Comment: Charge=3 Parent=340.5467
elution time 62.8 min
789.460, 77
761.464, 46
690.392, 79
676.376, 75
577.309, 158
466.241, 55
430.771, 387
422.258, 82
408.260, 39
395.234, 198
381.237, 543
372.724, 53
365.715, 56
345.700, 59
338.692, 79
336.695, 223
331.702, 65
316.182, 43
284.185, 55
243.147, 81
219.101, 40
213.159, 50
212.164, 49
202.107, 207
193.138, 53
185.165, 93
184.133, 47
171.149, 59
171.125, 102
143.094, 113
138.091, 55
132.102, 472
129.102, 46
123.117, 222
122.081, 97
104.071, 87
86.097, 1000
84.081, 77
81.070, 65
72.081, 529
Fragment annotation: y1 +L 132.10, b4 577.31, b5 +L 690.39, b5++ 345.70, b6 +V 789.46, b6++ 395.23, y2-H2O 213.16, b5-H2O++ 336.70, a6 761.46, imm. V 72.08, imm. K-NH3 84.08, imm. L/I 86.10
Sequence: REYKLVVL
Confidence: very high, 99%
Also possible: -
PTMs: none | Calculated mass: 1018.6175 Da | Observed mass: 1018.618 Da | Residues whose order the peaks leave open: R1-K4

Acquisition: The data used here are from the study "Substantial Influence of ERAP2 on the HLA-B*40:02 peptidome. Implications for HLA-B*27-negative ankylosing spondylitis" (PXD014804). The sample is from Homo sapiens. Recorded for this sample: strain: HMy2.C1R transfected with HLA-B*40:02; material: B lymphoblastoid cells; extract: HLA class I-bound peptides (W6/32 immunoaffinity, acid elution). The peptides were measured without protease digestion. Tandem mass spectra were obtained on Q Exactive by means of HCD fragmentation.